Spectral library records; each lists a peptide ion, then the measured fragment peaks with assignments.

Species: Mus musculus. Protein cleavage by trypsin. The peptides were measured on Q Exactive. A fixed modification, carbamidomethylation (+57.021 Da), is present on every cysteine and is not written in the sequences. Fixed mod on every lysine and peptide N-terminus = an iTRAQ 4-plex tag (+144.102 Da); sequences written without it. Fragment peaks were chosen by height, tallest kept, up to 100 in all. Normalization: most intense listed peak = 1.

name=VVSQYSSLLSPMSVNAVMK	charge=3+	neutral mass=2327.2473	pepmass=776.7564
| ProductMz | Abund | assignment |
| ----- | ----- | ----- |
| 101.0710 | 0.07 | immonium Q |
| 104.0530 | 0.05 | immonium M |
| 110.0710 | 0.14 |  |
| 120.0810 | 0.19 |  |
| 136.0760 | 0.55 | immonium Y |
| 145.1090 | 0.31 | intact tag |
| 153.1020 | 0.16 |  |
| 157.0970 | 0.06 | internal-SP-CO |
| 158.0920 | 0.05 | internal-NA-CO |
| 159.0920 | 0.11 |  |
| 159.1130 | 0.05 |  |
| 173.1280 | 0.08 | internal-SL-CO |
| 175.1190 | 0.13 |  |
| 185.0920 | 0.10 | internal-SP |
| 186.0870 | 0.08 | internal-NA |
| 201.1060 | 0.24 | internal-PM-CO |
| 201.1230 | 0.11 | internal-SL |
| 202.0710 | 0.05 |  |
| 214.1190 | 0.05 | internal-VN |
| 216.1820 | 0.05 | a1 |
| 226.1190 | 0.05 |  |
| 227.1030 | 0.05 |  |
| 228.1820 | 0.08 |  |
| 229.1000 | 0.17 | internal-PM |
| 230.0660 | 0.16 |  |
| 244.1770 | 0.16 | b1 |
| 270.6660 | 0.07 |  |
| 285.1550 | 0.15 | internal-VNA |
| 291.2150 | 0.81 | y1 |
| 292.1770 | 0.11 |  |
| 298.1220 | 0.31 | internal-SPM-H2O |
| 301.1500 | 0.06 | internal-SVN |
| 302.1140 | 0.05 |  |
| 316.1320 | 0.27 | internal-SPM |
| 343.2460 | 0.29 | b2 |
| 358.1240 | 0.11 |  |
| 361.2030 | 0.14 |  |
| 362.2520 | 0.07 |  |
| 372.1870 | 0.10 | internal-SVNA |
| 385.1540 | 0.10 |  |
| 387.2060 | 0.05 |  |
| 395.7140 | 0.15 |  |
| 397.1900 | 0.09 |  |
| 403.1640 | 0.05 | internal-SPMS |
| 404.7200 | 0.05 |  |
| 412.2670 | 0.12 | b3-H2O |
| 415.2010 | 0.04 | internal-PMSV |
| 420.2550 | 0.05 |  |
| 422.2550 | 0.99 | y2 |
| 430.2250 | 0.15 |  |
| 430.2770 | 0.20 | b3 |
| 439.2300 | 0.14 |  |
| 447.3050 | 0.11 |  |
| 484.2210 | 0.05 |  |
| 495.7730 | 0.05 |  |
| 512.2170 | 0.06 |  |
| 516.2530 | 0.05 |  |
| 521.3240 | 0.49 | y3 |
| 529.2440 | 0.06 | internal-PMSVN |
| 530.3430 | 0.13 | a4 |
| 540.3260 | 0.41 | b4-H2O |
| 542.2520 | 0.06 |  |
| 553.2740 | 0.05 |  |
| 556.3320 | 0.05 |  |
| 558.3370 | 1.00 | b4 |
| 560.8030 | 0.08 | y9^2 |
| 592.3610 | 0.36 | y4 |
| 600.2820 | 0.12 | internal-PMSVNA |
| 647.3250 | 0.14 |  |
| 648.3490 | 0.07 |  |
| 689.3810 | 0.07 | y5-NH3 |
| 693.4060 | 0.13 | a5 |
| 706.4040 | 0.52 | y5 |
| 721.4010 | 0.56 | b5 |
| 757.4530 | 0.04 |  |
| 765.4290 | 0.07 |  |
| 790.4220 | 0.31 | b6-H2O |
| 805.4740 | 0.20 | y6 |
| 808.4330 | 0.28 | b6 |
| 819.3750 | 0.11 |  |
| 830.3990 | 0.06 |  |
| 859.4430 | 0.41 |  |
| 867.4710 | 0.06 | a7 |
| 875.4680 | 0.06 |  |
| 876.4550 | 0.07 |  |
| 877.4540 | 0.99 | b7-H2O |
| 892.5050 | 0.34 | y7 |
| 895.4650 | 0.34 | b7 |
| 934.4020 | 0.10 |  |
| 973.5110 | 0.05 |  |
| 980.5550 | 0.05 | a8 |
| 990.5380 | 0.41 | b8-H2O |
| 1008.5480 | 0.12 | b8 |
| 1023.5440 | 0.16 | y8 |
| 1047.4821 | 0.10 |  |
| 1103.5730 | 0.04 | y9-NH3 |
| 1120.5980 | 0.47 | y9 |
| 1190.6560 | 0.08 | b10-H2O |
| 1194.5551 | 0.05 |  |
| 1207.6300 | 0.17 | y10 |
Match probability: 99%

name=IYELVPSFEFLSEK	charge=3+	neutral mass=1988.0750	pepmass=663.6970
| ProductMz | Abund | assignment |
| ----- | ----- | ----- |
| 102.0550 | 0.08 | immonium E |
| 110.0710 | 0.13 |  |
| 120.0810 | 0.96 | immonium F |
| 130.0500 | 0.06 |  |
| 136.0760 | 0.41 | immonium Y |
| 145.1080 | 0.31 | intact tag |
| 155.0820 | 0.06 |  |
| 157.0970 | 0.08 | internal-PS-CO |
| 159.0920 | 0.09 |  |
| 167.0820 | 0.14 | internal-PS-H2O |
| 169.1340 | 0.11 | internal-VP-CO |
| 173.0920 | 0.14 |  |
| 175.1190 | 0.08 |  |
| 183.1490 | 0.05 |  |
| 185.0920 | 0.15 | internal-PS |
| 197.1280 | 0.08 | internal-VP |
| 198.0870 | 0.05 |  |
| 201.1230 | 0.05 | internal-LS |
| 207.1130 | 0.05 | internal-SF-CO |
| 212.1030 | 0.04 |  |
| 216.0980 | 0.04 |  |
| 216.1810 | 0.05 |  |
| 225.1600 | 0.07 |  |
| 228.1350 | 0.04 |  |
| 228.1820 | 0.08 |  |
| 230.0770 | 0.07 |  |
| 230.1980 | 0.07 | a1 |
| 231.1130 | 0.04 |  |
| 233.1650 | 0.08 |  |
| 235.1080 | 0.04 | internal-SF |
| 242.1130 | 0.06 |  |
| 242.1490 | 0.05 |  |
| 244.1780 | 0.06 |  |
| 249.1230 | 0.10 | internal-FE-CO |
| 258.1930 | 0.21 | b1 |
| 277.1180 | 0.16 | internal-FE |
| 286.1540 | 0.04 |  |
| 291.2150 | 0.92 | y1 |
| 304.1660 | 0.04 |  |
| 313.1140 | 0.05 |  |
| 314.1500 | 0.13 | internal-PSF-H2O |
| 332.1600 | 0.10 | internal-PSF |
| 338.1900 | 0.18 |  |
| 348.2360 | 0.10 |  |
| 357.2620 | 0.07 |  |
| 371.2760 | 0.04 |  |
| 388.2670 | 0.20 |  |
| 402.2460 | 0.19 | y2-H2O |
| 404.2980 | 0.07 |  |
| 420.2570 | 0.36 | y2 |
| 427.1570 | 0.05 |  |
| 433.2080 | 0.08 |  |
| 457.3250 | 0.07 |  |
| 461.2020 | 0.23 | internal-PSFE |
| 474.2430 | 0.05 |  |
| 478.2760 | 0.04 |  |
| 479.2810 | 0.09 |  |
| 483.3170 | 0.05 |  |
| 484.3610 | 0.05 |  |
| 485.2610 | 0.13 |  |
| 485.3200 | 0.50 |  |
| 491.2950 | 0.07 |  |
| 504.2590 | 0.05 |  |
| 507.2900 | 0.94 | y3 |
| 522.3040 | 0.16 | a3 |
| 550.3000 | 1.00 | b3 |
| 564.3130 | 0.04 |  |
| 569.3250 | 0.05 |  |
| 570.4090 | 0.07 |  |
| 578.3270 | 0.19 |  |
| 592.3650 | 0.06 |  |
| 596.4030 | 0.05 |  |
| 598.4050 | 0.58 |  |
| 602.3640 | 0.05 | y4-H2O |
| 614.3660 | 0.04 |  |
| 620.3740 | 0.40 | y4 |
| 632.3370 | 0.05 |  |
| 635.3900 | 0.12 |  |
| 645.3680 | 0.04 | b4-H2O |
| 691.4100 | 0.11 |  |
| 695.3930 | 0.05 |  |
| 711.4890 | 0.22 |  |
| 734.4570 | 0.06 | a5 |
| 762.4520 | 0.70 | b5 |
| 766.4370 | 0.05 |  |
| 767.4420 | 0.31 | y5 |
| 769.4340 | 0.06 |  |
| 790.4680 | 0.05 |  |
| 825.5310 | 0.08 |  |
| 849.4700 | 0.09 |  |
| 858.3740 | 0.05 |  |
| 867.4760 | 0.04 |  |
| 878.4750 | 0.04 | y6-H2O |
| 887.5360 | 0.07 |  |
| 896.4860 | 0.11 | y6 |
| 928.5300 | 0.05 | b7-H2O |
| 940.5590 | 0.10 |  |
| 1043.5500 | 0.06 | y7 |
| 1130.5861 | 0.06 | y8 |
| 1227.6370 | 0.05 | y9 |
Match probability: 99%

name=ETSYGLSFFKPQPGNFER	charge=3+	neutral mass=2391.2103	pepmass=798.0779
| ProductMz | Abund | assignment |
| ----- | ----- | ----- |
| 110.0710 | 0.09 |  |
| 120.0810 | 0.26 | immonium F |
| 136.0760 | 0.18 | immonium Y |
| 145.1080 | 0.33 | intact tag |
| 145.1140 | 0.04 |  |
| 158.0920 | 0.06 | y1-NH3 |
| 159.0910 | 0.06 |  |
| 175.1190 | 0.42 | y1 |
| 186.0870 | 0.04 |  |
| 201.1230 | 0.04 | internal-LS |
| 215.1390 | 0.09 |  |
| 223.1070 | 0.04 |  |
| 226.1190 | 0.09 | y3^2 |
| 228.1820 | 0.17 |  |
| 229.1180 | 0.04 |  |
| 232.1410 | 0.04 |  |
| 246.1560 | 0.25 | a1 |
| 260.1350 | 0.11 |  |
| 269.1230 | 0.09 | internal-PGN |
| 274.1520 | 0.27 | b1 |
| 291.2140 | 0.36 |  |
| 301.1990 | 0.12 |  |
| 304.1610 | 0.04 | y2 |
| 308.1230 | 0.04 | internal-SYG |
| 310.1760 | 0.04 |  |
| 327.1200 | 0.04 |  |
| 338.1330 | 0.04 |  |
| 373.2210 | 0.19 |  |
| 375.2000 | 0.08 | b2 |
| 380.1540 | 0.05 |  |
| 384.1410 | 0.07 |  |
| 385.1440 | 0.07 |  |
| 388.1970 | 0.05 |  |
| 400.1940 | 0.04 |  |
| 404.2980 | 0.21 |  |
| 415.2040 | 0.10 | y7-H2O^2 |
| 416.1930 | 0.05 | internal-PGNF |
| 418.2050 | 0.05 |  |
| 433.2160 | 0.06 | y3-H2O |
| 434.2370 | 0.04 | a3 |
| 444.2200 | 0.13 | b3-H2O |
| 455.1780 | 0.06 |  |
| 456.1800 | 0.09 |  |
| 458.3090 | 0.04 |  |
| 462.2300 | 0.09 | b3 |
| 486.3050 | 0.30 |  |
| 498.3170 | 0.04 | internal-KPQ |
| 503.3680 | 0.07 |  |
| 512.2010 | 0.05 |  |
| 513.2030 | 0.08 |  |
| 514.2750 | 0.05 |  |
| 527.2240 | 0.04 |  |
| 532.2880 | 0.04 |  |
| 545.2360 | 0.05 | internal-PGNFE |
| 548.2450 | 0.04 | y4-NH3 |
| 567.3400 | 0.04 | internal-FFK |
| 579.2930 | 0.04 |  |
| 583.2160 | 0.05 |  |
| 597.3010 | 0.09 | a4 |
| 607.2850 | 0.05 | b4-H2O |
| 608.8310 | 0.07 | y9^2 |
| 617.3450 | 0.07 |  |
| 625.2940 | 0.07 | b4 |
| 647.3280 | 0.05 |  |
| 654.3740 | 0.04 | internal-SFFK |
| 659.3150 | 0.06 |  |
| 661.3270 | 0.08 |  |
| 676.3590 | 0.04 |  |
| 682.3140 | 0.25 | b5 |
| 689.4470 | 0.10 |  |
| 702.3190 | 0.13 | y6-NH3 |
| 710.8880 | 0.04 |  |
| 719.3460 | 0.37 | y6 |
| 724.8860 | 0.11 | b10^2 |
| 792.3740 | 0.04 |  |
| 795.3980 | 0.12 | b6 |
| 805.3820 | 0.04 |  |
| 824.4770 | 0.05 |  |
| 830.3780 | 0.04 | y7-NH3 |
| 847.4040 | 0.07 | y7 |
| 864.4210 | 0.13 | b7-H2O |
| 876.4540 | 0.04 |  |
| 879.4900 | 0.05 |  |
| 882.4310 | 0.10 | b7 |
| 884.4670 | 0.04 | y14^2 |
| 907.3920 | 0.10 |  |
| 927.4350 | 0.06 | y8-NH3 |
| 944.4580 | 1.00 | y8 |
| 987.5410 | 0.04 |  |
| 1011.4900 | 0.06 | b8-H2O |
| 1060.5560 | 0.04 |  |
| 1070.5420 | 0.09 |  |
| 1093.4740 | 0.04 |  |
| 1115.5580 | 0.04 |  |
| 1124.5460 | 0.04 |  |
| 1125.0660 | 0.06 |  |
| 1216.6591 | 0.08 | y9 |
| 1451.7020 | 0.06 |  |
| 1452.7310 | 0.04 |  |
| 1454.7250 | 0.04 |  |
Match probability: 99%

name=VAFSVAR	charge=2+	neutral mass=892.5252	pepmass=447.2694
| ProductMz | Abund | assignment |
| ----- | ----- | ----- |
| 101.0870 | 0.03 |  |
| 102.0550 | 0.03 |  |
| 110.0710 | 0.19 |  |
| 112.0870 | 0.08 | immonium R-NH3 |
| 120.0810 | 0.21 | immonium F |
| 130.0650 | 0.06 |  |
| 130.0970 | 0.03 |  |
| 136.0760 | 0.06 |  |
| 143.1090 | 0.03 |  |
| 143.1180 | 0.03 | internal-VA-CO |
| 144.1060 | 0.03 |  |
| 145.1080 | 0.51 | intact tag |
| 145.1140 | 0.05 |  |
| 149.0450 | 0.04 |  |
| 157.1080 | 0.03 | y1-H2O |
| 158.0920 | 0.24 | y1-NH3 |
| 159.0910 | 0.06 |  |
| 159.1130 | 0.05 | internal-SV-CO |
| 161.1040 | 0.03 |  |
| 171.1130 | 0.10 | internal-VA |
| 175.1190 | 0.87 | y1 |
| 186.1240 | 0.03 |  |
| 187.1080 | 0.06 | internal-SV |
| 191.1180 | 0.03 | internal-AF-CO |
| 201.1230 | 0.03 |  |
| 216.1820 | 0.11 | a1 |
| 219.1130 | 0.07 | internal-AF |
| 222.1020 | 0.21 |  |
| 229.1290 | 0.22 | y2-NH3 |
| 234.1030 | 0.04 |  |
| 235.1070 | 0.06 | internal-FS |
| 244.1770 | 0.12 | b1 |
| 246.1560 | 0.07 | y2 |
| 256.1070 | 0.04 |  |
| 258.1440 | 0.04 | internal-SVA |
| 258.1940 | 0.03 |  |
| 259.1390 | 0.06 |  |
| 273.1680 | 0.03 |  |
| 274.1180 | 0.05 |  |
| 280.1120 | 0.03 |  |
| 288.1340 | 0.14 | internal-AFS-H2O |
| 291.2150 | 0.18 |  |
| 293.6490 | 0.05 |  |
| 301.1590 | 0.04 |  |
| 302.1620 | 0.24 |  |
| 305.1610 | 0.03 |  |
| 306.1450 | 0.13 | internal-AFS |
| 308.1730 | 0.04 |  |
| 315.2150 | 0.07 | b2 |
| 316.1640 | 0.09 |  |
| 318.1810 | 0.04 |  |
| 322.1880 | 0.03 |  |
| 328.1970 | 0.07 | y3-NH3 |
| 331.1900 | 0.03 |  |
| 339.2020 | 0.06 |  |
| 343.0140 | 0.04 |  |
| 345.2250 | 0.07 | y3 |
| 346.1720 | 0.08 |  |
| 348.2370 | 0.04 |  |
| 359.0290 | 0.03 |  |
| 359.2080 | 0.04 |  |
| 361.0250 | 0.16 |  |
| 362.2540 | 0.03 |  |
| 363.1990 | 0.03 |  |
| 373.6740 | 0.03 |  |
| 377.2190 | 0.04 |  |
| 378.2470 | 0.07 |  |
| 381.2260 | 0.05 |  |
| 387.2020 | 0.23 |  |
| 388.2690 | 0.03 |  |
| 390.2320 | 0.07 |  |
| 405.2130 | 0.09 | internal-AFSV |
| 415.2290 | 0.05 | y4-NH3 |
| 418.2210 | 0.04 |  |
| 432.2560 | 0.14 | y4 |
| 434.2890 | 0.07 | a3 |
| 459.2690 | 0.03 |  |
| 462.2830 | 0.15 | b3 |
| 476.2860 | 0.05 |  |
| 482.2160 | 0.05 |  |
| 486.2730 | 0.04 |  |
| 515.2950 | 0.06 |  |
| 531.3050 | 0.28 | b4-H2O |
| 549.3160 | 0.17 | b4 |
| 562.2970 | 0.04 | y5-NH3 |
| 563.3140 | 0.23 |  |
| 579.2380 | 0.03 |  |
| 579.3240 | 0.20 | y5 |
| 596.2620 | 0.06 |  |
| 600.3270 | 0.04 |  |
| 630.3720 | 0.07 | b5-H2O |
| 632.3530 | 0.03 | y6-H2O |
| 633.3420 | 0.03 |  |
| 650.3620 | 0.90 | y6 |
| 711.2890 | 0.07 |  |
| 731.3930 | 0.04 |  |
| 731.4200 | 0.03 |  |
| 732.4100 | 0.03 |  |
| 748.4450 | 0.04 |  |
| 749.4320 | 1.00 |  |
Match probability: 99%